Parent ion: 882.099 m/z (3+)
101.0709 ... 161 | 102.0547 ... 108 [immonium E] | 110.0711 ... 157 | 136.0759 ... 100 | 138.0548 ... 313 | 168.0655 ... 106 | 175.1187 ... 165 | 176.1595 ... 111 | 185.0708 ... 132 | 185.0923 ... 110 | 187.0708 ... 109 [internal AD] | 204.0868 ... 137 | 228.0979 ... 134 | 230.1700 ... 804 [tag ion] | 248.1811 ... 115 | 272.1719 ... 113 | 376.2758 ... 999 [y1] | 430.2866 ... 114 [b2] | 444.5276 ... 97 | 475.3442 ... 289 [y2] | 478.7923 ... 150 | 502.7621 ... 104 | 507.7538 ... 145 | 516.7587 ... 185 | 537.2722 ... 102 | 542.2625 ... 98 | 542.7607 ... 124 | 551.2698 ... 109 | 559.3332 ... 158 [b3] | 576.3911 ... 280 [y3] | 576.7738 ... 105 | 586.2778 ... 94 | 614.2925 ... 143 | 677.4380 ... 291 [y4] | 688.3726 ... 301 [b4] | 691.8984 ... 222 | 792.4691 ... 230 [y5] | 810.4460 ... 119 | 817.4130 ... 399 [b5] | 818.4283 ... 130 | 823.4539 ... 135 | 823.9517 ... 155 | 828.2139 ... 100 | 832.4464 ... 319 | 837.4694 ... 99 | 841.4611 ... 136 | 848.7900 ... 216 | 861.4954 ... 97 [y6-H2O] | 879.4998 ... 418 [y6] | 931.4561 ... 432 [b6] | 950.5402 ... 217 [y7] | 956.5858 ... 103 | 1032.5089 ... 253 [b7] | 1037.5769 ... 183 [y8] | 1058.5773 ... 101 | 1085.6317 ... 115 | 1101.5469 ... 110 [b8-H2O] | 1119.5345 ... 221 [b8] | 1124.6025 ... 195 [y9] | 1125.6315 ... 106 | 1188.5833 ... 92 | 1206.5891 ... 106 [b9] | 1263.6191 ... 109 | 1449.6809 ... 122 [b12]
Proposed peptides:
  (tmt)-VTEEENTSSGADASSASDTTVK(tmt), probability 99%
Molecular formula: C101[13C]8H180N26[15N]2O47 | Intensity explained: 54% | Bond coverage: 18 of 21 | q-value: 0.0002 | From protein: E3 SUMO-protein ligase RanBP2 (Ranbp2, A0A8I5YC36) | Position in protein: 2066-2087 | Protein's organism: Rattus norvegicus | Measured neutral mass: 2643.275 Da | Order taken from the database: V1-T2, G10-D12

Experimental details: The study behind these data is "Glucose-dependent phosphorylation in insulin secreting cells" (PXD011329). Taxon: Rattus norvegicus. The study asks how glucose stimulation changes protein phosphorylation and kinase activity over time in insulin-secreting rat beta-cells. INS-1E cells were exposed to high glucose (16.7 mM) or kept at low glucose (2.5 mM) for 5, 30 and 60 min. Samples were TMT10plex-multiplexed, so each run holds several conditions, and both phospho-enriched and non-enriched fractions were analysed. Conditions of this sample: strain: INS-1E; material: cell lysate; medium: Krebs-Ringer bicarbonate HEPES buffer; extract: TiO2 phosphopeptide-enriched; multiplexed conditions: high glucose 16.7 mM and low glucose 2.5 mM at 5, 30 and 60 min. Enzyme: trypsin. The instrument in this experiment was LTQ Orbitrap Elite.